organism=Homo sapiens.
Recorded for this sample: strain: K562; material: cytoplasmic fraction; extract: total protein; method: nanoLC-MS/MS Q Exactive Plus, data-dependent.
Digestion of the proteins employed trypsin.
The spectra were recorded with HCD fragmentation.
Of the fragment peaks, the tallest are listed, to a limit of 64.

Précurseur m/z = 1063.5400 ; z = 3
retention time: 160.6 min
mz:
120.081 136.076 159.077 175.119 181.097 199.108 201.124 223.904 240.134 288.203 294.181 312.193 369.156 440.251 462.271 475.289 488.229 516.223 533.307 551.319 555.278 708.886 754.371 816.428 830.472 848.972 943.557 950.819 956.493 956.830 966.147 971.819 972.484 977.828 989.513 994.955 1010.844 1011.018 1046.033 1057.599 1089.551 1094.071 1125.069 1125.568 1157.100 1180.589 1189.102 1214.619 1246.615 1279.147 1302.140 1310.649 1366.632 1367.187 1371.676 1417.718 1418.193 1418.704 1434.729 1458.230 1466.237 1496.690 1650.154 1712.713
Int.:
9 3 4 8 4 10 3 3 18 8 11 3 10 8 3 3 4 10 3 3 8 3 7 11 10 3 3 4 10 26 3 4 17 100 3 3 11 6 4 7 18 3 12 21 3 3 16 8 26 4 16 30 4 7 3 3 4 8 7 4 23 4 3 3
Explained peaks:
175.119 → y1 +R
288.203 → y2 +L
830.472 → y8
943.557 → y9 +L
1057.599 → y10 +N
708.886 → y13²⁺ +C(+57.02)AK
816.428 → y15²⁺ +SQ
1046.033 → y19²⁺
1089.551 → y20²⁺ +S
1125.069 → y21²⁺ +A
1189.102 → y22²⁺ +Q
1246.615 → y23²⁺ +D
1310.649 → y24²⁺ +Q
1367.187 → y25²⁺ +I
1417.718 → y26²⁺ +T
1466.237 → y27²⁺ +P
977.828 → y27³⁺
1010.844 → y28³⁺ +V
159.077 → b2 +AS
1157.100 → y22-CH4SO²⁺
1180.589 → y22-NH3²⁺
1214.619 → y23-CH4SO²⁺
1302.140 → y24-NH3²⁺
240.134 → b3-H2O
551.319 → b6-H2O
294.181 → PTI-H2O internal
312.193 → PTI internal
440.251 → PTIQ internal
488.229 → QC(+57.02)AK internal
555.278 → PTIQD internal
1125.568 → y21²⁺ M+1
Peptide candidates:
* ASVPTIQDQASAM(+15.99)QLSQC(+57.02)AKNLGTALAELR 0.99
Calculated monoisotopic mass: 3187.5965 Da | Error: +0.5 ppm | Matched intensity: 68% | Bond coverage: 17 of 29 | Protein match: Talin-1 (TLN1, Q9Y490) | Residues: 1006-1035 | Organism: Homo sapiens | Stretches of unproven order: A1-S2, A12-L15, S16-Q17, C18-K20, G23-E28